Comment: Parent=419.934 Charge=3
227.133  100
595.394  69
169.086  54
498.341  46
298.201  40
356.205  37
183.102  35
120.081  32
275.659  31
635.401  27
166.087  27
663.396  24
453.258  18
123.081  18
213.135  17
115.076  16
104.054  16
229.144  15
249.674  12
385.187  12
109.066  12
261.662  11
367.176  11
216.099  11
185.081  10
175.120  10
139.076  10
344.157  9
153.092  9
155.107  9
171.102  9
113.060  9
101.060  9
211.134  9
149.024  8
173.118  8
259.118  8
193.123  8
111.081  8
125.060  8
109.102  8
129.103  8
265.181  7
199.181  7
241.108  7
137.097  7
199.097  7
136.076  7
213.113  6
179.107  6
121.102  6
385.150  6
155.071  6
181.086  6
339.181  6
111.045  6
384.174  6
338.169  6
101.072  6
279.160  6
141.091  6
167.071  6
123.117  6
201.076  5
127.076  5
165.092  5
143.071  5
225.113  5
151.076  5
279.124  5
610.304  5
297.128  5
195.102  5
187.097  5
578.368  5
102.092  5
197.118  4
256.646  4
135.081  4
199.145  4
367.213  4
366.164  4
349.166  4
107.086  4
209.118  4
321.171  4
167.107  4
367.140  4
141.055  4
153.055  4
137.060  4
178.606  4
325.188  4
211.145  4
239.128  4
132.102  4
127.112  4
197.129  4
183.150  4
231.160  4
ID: ARGAPPLPPILR (99%)
Calculated mass: 1256.7717 Da
Explained intensity: 38%
Cleavages seen: 6 of 11
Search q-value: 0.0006
Observed mass: 1256.780 Da
Stretches of unproven order: A1-A4, P9-L11
Peaks accounted for:
  175.12 y1
  178.61 b4^2
  227.13 b5^2
  249.67 y4^2
  275.66 b6^2
  298.20 y5^2
  339.18 b4-17
  356.21 b4
  453.26 b5
  498.34 y4
  578.37 y5-17
  595.39 y5
  635.40 a7
  663.40 b7

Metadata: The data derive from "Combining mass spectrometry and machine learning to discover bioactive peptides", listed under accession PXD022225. The origin of the sample is Mus musculus. Sample details: material: brain; strain: C57BL/KS; genotype: Lepr db/+; health: lean control; time: age 15 weeks. Enzyme field: none; sample not digested. Peptides were fragmented with HCD.